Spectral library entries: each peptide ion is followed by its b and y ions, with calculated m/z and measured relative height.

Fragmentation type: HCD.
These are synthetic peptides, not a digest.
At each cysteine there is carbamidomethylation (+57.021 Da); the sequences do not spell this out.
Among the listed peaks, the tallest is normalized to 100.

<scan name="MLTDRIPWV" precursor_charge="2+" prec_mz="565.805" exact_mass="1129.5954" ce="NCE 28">
<moz>118.086 245.132 401.218 730.392 785.430 886.478 999.562</moz>
<int>17 20 21 33 14 100 20</int>
<ion>"y1" "b2" "y3" "b6" "y6" "y7" "y8"</ion>
</scan>

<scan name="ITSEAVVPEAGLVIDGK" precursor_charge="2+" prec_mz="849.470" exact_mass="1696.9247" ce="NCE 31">
<moz>147.113 204.134 215.139 302.171 319.161 431.214 432.245 499.779 502.251 531.314 601.319 644.398 700.388 701.419 772.456 901.499 998.552 1097.620 1196.688 1267.726 1483.800</moz>
<int>5 6 10 2 7 3 11 3 14 10 20 2 5 9 8 3 100 30 12 4 3</int>
<ion>"y1" "y2" "b2" "b3" "y3" "b4" "y4" "y10++" "b5" "y5" "b6" "y6" "b7" "y7" "y8" "y9" "y10" "y11" "y12" "y13" "y15"</ion>
</scan>

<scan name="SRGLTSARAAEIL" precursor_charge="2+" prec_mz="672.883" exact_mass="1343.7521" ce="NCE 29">
<moz>132.102 244.140 245.186 301.162 374.229 414.246 415.236 415.740 450.754 486.273 515.294 550.794 602.326 607.336 629.367 743.441 830.473 931.521 1044.605 1101.626</moz>
<int>11 25 18 2 2 4 20 4 6 4 3 100 4 41 6 6 11 15 7 48</int>
<ion>"y1" "b2" "y2" "b3" "y3" "b4" "b8++" "y8++" "b9++" "b10++" "b5" "b11++" "b6" "b12++" "y12++" "y7" "y8" "y9" "y10" "y11"</ion>
</scan>

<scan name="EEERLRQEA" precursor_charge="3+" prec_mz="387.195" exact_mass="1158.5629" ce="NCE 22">
<moz>259.092 386.725 451.246 503.257 515.767 535.765</moz>
<int>6 64 100 12 47 19</int>
<ion>"b2" "y6++" "y7++" "y4" "y8++" "b8++"</ion>
</scan>

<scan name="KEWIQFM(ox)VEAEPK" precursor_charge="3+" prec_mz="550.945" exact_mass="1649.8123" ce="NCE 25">
<moz>147.113 222.626 244.166 258.145 279.158 287.148 336.682 343.187 373.208 410.199 416.721 444.245 483.734 490.239 539.773 547.763 557.308 573.288 604.294 604.305 639.813 672.356 685.367 697.345 704.334 752.861 819.392 832.435 966.460 979.471 1078.539 1094.519 1207.582 1207.603 1278.619</moz>
<int>3 1 60 8 1 1 11 25 4 20 20 29 50 41 4 14 46 73 9 9 2 100 49 3 1 1 27 30 21 12 3 2 1 1 1</int>
<ion>"y1" "y4++" "y2" "b2" "b4++" "y5++" "y6++" "b5++" "y3" "y7++" "b6++" "y4" "y8++" "b7++" "b8++" "y9++" "b4" "y5" "b9++" "y10++" "b10++" "y6" "b5" "y11++" "b11++" "b12++" "y7" "b6" "y8" "b7" "b8" "y9" "b9" "y10" "b10"</ion>
</scan>

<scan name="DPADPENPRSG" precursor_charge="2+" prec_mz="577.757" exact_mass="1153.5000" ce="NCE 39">
<moz>163.071 213.087 284.124 319.172 378.685 399.151 416.225 436.199 496.204 520.244 530.268 625.246 659.311 756.363 836.342 871.390 942.428 1039.480</moz>
<int>1 27 34 1 7 16 17 1 1 2 14 1 7 100 1 10 6 1</int>
<ion>"y2" "b2" "b3" "y3" "y7++" "b4" "y4" "y8++" "b5" "y10++" "y5" "b6" "y6" "y7" "b8" "y8" "y9" "y10"</ion>
</scan>